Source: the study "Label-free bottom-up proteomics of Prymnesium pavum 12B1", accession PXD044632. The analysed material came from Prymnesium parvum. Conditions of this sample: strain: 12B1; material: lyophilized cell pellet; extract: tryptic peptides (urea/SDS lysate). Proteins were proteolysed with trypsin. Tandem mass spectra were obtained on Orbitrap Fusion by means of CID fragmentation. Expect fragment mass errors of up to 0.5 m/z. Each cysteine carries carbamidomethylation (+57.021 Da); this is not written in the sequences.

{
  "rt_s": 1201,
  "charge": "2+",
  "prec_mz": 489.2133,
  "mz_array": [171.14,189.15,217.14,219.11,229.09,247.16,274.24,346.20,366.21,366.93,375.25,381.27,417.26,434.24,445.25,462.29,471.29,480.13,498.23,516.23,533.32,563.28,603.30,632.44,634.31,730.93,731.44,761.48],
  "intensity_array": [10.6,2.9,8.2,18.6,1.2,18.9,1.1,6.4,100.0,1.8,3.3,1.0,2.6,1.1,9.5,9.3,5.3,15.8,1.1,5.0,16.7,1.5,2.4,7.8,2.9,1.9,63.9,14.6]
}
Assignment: DMPAEETGK [99%]
Modified residues: none
Formula: C39H64N10O17S
Theoretical neutral mass: 976.4172 Da
Error: -5.2 ppm
Intensity explained: 68%
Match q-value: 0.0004
Precursor neutral mass: 976.412 Da
Residues the ladder does not order: D1-M2, A4-K9
Peak annotations: 219.11 a2, 229.09 b2-H2O, 247.16 b2, 366.21 y7^2, 417.26 y4-NH3, 480.13 precursor-H2O^2, 516.23 a5, 634.31 y6, 731.44 y7